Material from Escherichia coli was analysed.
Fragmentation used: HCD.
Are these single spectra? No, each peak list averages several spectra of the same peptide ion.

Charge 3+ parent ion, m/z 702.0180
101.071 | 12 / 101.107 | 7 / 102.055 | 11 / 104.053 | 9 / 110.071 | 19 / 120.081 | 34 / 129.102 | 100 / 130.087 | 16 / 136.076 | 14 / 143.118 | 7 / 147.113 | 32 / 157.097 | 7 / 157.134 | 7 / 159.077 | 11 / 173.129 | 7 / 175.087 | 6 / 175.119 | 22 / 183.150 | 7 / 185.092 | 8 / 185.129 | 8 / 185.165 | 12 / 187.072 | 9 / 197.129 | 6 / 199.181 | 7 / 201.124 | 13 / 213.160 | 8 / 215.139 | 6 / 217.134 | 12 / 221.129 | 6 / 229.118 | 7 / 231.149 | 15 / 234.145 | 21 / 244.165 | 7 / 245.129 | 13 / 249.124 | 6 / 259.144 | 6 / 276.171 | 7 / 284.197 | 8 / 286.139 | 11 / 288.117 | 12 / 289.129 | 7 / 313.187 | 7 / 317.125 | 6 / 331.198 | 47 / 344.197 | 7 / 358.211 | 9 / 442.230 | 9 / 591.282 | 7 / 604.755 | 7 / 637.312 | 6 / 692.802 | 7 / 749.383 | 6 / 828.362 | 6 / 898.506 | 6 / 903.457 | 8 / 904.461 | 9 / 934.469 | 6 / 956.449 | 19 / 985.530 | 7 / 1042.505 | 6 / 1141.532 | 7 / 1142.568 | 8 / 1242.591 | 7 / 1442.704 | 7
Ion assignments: y1 +K = 147.113; y2 +S = 234.145; y3 +P = 331.198; y8 = 956.449; y10 +GQ = 1141.532; y11 +T = 1242.591; y13 +SL = 1442.704; b2 +KF = 276.171; b7 = 749.383; y1-H2O = 129.102; y1-NH3 = 130.087; y3-H2O = 313.187; y3-H2O++ = 157.097; b2-NH3 = 259.144; a1 = 101.107; GEV internal = 286.139; TGE internal = 288.117; PFV internal = 344.197; immonium Q = 101.071; immonium E = 102.055; immonium M = 104.053; immonium F = 120.081
Best candidate: KFTGEVSLTGQPFVMEPSK and a sodium ion in place of a proton (+21.982 Da), position not fixed by the fragments (almost certain, 99%)
Protein's organism: Escherichia coli